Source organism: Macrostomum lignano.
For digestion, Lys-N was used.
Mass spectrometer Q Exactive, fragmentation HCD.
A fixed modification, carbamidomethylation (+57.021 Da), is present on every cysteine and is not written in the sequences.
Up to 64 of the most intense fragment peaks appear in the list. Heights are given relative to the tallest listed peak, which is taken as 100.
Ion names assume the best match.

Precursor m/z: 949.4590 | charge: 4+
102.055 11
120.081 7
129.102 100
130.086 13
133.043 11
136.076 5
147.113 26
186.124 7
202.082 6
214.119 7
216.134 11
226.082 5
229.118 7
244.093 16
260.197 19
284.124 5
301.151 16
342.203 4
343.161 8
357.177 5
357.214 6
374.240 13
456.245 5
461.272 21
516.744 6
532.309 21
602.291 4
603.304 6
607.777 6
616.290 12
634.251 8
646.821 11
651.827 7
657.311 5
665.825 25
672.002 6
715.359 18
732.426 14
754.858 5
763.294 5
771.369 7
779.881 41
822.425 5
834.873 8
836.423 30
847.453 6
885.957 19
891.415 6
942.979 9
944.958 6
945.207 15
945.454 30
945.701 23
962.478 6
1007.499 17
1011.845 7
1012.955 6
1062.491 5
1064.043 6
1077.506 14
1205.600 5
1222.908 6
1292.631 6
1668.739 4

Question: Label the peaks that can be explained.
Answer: y1 +K (147.113) | y2 +L (260.197) | y3 +N (374.240) | y4 +S (461.272) | y5 +A (532.309) | y7 +SI (732.426) | y8 +D (847.453) | y9 +D (962.478) | y10 +D (1077.506) | y11 +K (1205.600) | y11^2 (603.304) | y12 +S (1292.631) | y12^2 (646.821) | y14^2 +SE (754.858) | y15 +C (1668.739) | y15^2 (834.873) | y16^2 +I (891.415) | y18^2 +NE (1012.955) | y19^2 +V (1062.491) | y33^3 (1222.908) | b2 +KG (186.124) | b3 +D (301.151) | b6 +MSD (634.251) | b7 +E (763.294) | b9^2 +LR (516.744) | b11^2 +QA (616.290) | b12^2 +V (665.825) | b13^2 +V (715.359) | b14^2 +E (779.881) | b15^2 +I (836.423) | b16^2 +V (885.957) | b17^2 +N (942.979) | b18^2 +E (1007.499) | b18^3 (672.002) | b19^2 +I (1064.043) | y1-18 (129.102) | y1-17 (130.086) | y3-17 (357.214) | y9-17 (945.454) | b3-17 (284.124) | b11-17^2 (607.777) | b12-17^2 (657.311) | b14-17^2 (771.369) | precursor-18^4 (944.958) | precursor-17^4 (945.207) | internal SN (202.082) | internal VN (214.119) | internal SK (216.134) | internal NE-18 (226.082) | internal VE (229.118) | internal NE (244.093) | internal VEI (342.203) | internal VNE (343.161) | internal NEI (357.177) | internal EIVN (456.245) | immonium E (102.055) | immonium C(cam) (133.043)

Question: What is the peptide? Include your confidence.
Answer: KGDMSDELRQAVVEIVNEICSESKDDDSIASNLK
Match confidence: confident, 99%
Close rivals: none close